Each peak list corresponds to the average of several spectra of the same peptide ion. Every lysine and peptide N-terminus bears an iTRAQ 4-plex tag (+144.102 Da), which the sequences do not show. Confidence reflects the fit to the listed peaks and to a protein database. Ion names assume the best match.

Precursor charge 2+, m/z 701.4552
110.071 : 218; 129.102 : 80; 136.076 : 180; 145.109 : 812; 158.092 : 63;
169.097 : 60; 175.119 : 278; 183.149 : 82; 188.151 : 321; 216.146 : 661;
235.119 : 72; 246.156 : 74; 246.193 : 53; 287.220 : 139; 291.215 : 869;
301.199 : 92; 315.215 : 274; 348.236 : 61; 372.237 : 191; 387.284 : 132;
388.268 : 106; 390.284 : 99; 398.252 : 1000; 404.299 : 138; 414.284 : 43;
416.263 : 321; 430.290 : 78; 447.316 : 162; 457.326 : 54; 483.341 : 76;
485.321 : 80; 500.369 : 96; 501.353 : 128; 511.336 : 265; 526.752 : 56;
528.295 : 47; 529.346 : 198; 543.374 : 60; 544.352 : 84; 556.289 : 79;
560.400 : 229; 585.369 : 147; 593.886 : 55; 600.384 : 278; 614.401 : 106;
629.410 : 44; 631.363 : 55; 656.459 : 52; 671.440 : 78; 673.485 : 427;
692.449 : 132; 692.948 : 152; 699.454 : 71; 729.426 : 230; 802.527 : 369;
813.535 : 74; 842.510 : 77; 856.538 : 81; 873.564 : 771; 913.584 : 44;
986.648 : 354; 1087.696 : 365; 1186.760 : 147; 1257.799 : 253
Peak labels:
175.12: y1 +R
447.32: y2 +K
560.40: y3 +I
673.49: y4 +I
802.53: y5 +E
873.56: y6 +A
986.65: y7 +L
1087.70: y8 +T
544.35: y8++
1186.76: y9 +V
593.89: y9++
216.15: b1 +A
315.22: b2 +V
416.26: b3 +T
529.35: b4 +L
600.38: b5 +A
729.43: b6 +E
842.51: b7 +I
614.40: b9++ +IK
158.09: y1-NH3
430.29: y2-NH3
543.37: y3-NH3
656.46: y4-NH3
856.54: y6-NH3
585.37: y9-NH3++
398.25: b3-H2O
511.34: b4-H2O
188.15: a1
287.22: a2
388.27: a3
501.35: a4
692.45: p-H2O++
692.95: p-NH3++
145.11: cleaved tag
Potential peptides:
- AVTLAEIIKR	firm, 99%
PTMs: only the fixed ones
Elemental formula: C58[13C]6H116N16[15N]2O16
Monoisotopic mass: 1400.8959 Da
Explained intensity: 72%
Bond coverage: 9 of 9
From protein: DNA/RNA-binding protein ALBA1 (ALBA1, Q8IAX8)
Organism: Plasmodium falciparum
Order taken from the database: none

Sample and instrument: The sample was prepared from Plasmodium falciparum. Fragmentation method: HCD.